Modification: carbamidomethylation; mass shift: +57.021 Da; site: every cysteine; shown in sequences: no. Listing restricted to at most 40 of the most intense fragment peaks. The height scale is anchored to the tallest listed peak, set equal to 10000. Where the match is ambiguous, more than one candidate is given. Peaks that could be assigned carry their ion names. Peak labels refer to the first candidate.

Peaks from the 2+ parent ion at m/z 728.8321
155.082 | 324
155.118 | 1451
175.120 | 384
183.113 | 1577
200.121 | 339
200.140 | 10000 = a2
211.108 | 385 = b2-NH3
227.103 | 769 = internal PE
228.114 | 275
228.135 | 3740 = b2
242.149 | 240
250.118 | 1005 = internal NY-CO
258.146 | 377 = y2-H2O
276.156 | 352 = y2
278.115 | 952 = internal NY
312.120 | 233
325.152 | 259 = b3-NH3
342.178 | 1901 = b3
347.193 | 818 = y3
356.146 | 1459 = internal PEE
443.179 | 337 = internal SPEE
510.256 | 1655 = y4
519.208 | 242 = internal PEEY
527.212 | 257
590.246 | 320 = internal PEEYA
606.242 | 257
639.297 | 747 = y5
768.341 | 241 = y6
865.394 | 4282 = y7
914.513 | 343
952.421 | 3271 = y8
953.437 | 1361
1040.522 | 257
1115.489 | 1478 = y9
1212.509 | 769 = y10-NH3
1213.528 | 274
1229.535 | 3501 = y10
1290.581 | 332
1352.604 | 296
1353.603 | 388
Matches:
#1 NINYSPEEYAEK | 0.99
Precursor error: -1.5 ppm | Explained intensity: 82% | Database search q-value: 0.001 | Neutral mass: 1455.650 Da | Peptide ends: one end was not made by the enzyme

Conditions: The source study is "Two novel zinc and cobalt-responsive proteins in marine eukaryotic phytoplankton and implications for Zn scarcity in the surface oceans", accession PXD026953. Recorded for this sample: organism: Thalassiosira pseudonana; strain: CCMP1335; material: whole cells; treatment: cobalt added (no zinc); time: log phase; medium: EDTA-buffered trace metal seawater medium. Digestion: trypsin. MS used: Q Exactive.